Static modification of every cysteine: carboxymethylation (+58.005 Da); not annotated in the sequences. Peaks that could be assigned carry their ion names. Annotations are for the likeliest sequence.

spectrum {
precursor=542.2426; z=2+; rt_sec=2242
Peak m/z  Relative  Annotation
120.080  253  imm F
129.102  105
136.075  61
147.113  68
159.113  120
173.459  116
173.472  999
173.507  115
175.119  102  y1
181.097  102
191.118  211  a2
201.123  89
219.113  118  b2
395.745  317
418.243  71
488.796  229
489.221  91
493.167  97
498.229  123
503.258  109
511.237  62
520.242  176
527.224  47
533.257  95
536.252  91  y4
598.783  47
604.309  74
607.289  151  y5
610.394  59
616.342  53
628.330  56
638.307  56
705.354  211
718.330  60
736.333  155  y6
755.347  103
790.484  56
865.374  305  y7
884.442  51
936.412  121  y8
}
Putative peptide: FAEEACSLR
Match confidence: 0.99
Modifications: only the fixed ones | Chemical formula: C45H70N12O17S | Precursor error: +0.4 ppm | Explained intensity: 27% | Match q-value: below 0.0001 | Precursor neutral mass: 1082.471 Da

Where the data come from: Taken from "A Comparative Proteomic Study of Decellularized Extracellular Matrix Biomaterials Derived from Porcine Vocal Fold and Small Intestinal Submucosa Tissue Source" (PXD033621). Sample: Sus scrofa. Sample details: material: vocal fold; treatment: decellularized. The peptides come from proteins digested with trypsin. MS/MS acquired on Orbitrap Fusion.